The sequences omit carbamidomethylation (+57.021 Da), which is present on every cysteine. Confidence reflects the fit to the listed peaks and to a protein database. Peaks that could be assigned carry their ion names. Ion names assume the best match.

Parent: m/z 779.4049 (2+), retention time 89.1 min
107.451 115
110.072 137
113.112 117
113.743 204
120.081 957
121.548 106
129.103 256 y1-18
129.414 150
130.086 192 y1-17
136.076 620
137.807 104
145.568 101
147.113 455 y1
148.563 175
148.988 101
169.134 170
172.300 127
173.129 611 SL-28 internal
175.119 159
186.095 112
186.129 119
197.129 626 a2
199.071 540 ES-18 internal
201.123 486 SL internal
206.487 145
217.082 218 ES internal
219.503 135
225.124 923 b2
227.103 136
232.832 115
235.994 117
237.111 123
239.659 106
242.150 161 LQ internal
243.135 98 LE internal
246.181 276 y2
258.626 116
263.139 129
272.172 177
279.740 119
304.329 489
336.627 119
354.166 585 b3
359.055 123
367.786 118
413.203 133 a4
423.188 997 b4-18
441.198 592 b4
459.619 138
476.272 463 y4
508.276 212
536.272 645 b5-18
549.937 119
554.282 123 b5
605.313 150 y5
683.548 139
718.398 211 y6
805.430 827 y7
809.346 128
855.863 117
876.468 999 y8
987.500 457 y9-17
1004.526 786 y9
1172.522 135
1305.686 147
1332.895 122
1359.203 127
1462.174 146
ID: (pyro)-QLESLQASLETEVK
Match probability: 99%
Chemical formula: C67H112N16O26; Calculated mass: 1556.7934 Da; Precursor error: +1.2 ppm; Bonds covered: 11 of 13; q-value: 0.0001; Precursor neutral mass: 1556.795 Da; Residues whose order the peaks leave open: Q1-L2, T11-E12

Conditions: Protease used: trypsin. The instrument was Q Exactive.